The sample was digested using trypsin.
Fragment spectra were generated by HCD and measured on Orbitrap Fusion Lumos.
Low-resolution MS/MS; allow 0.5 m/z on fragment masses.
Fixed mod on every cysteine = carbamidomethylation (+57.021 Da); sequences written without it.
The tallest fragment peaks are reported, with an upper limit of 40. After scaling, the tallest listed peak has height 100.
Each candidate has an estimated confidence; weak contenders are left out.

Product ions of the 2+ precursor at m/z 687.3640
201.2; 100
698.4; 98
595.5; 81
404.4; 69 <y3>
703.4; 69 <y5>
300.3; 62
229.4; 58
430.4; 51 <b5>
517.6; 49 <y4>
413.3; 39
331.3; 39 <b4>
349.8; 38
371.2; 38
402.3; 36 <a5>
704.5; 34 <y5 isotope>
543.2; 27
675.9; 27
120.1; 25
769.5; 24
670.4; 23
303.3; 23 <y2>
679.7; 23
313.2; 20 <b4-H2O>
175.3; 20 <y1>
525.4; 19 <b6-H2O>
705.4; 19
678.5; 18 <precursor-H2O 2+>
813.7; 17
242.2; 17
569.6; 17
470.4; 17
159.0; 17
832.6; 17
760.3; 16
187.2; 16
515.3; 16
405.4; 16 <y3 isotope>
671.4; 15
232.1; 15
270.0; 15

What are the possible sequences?
TGGDVLQWITQR (confident)

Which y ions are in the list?
y1, y2, y3, y4 and y5.

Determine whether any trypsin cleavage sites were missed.
Count: 0.

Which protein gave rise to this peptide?
Regulator of G-protein signaling 9 (Rgs9, O54828, Mus musculus), residues 51 to 62.

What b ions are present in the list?
b4 and b5.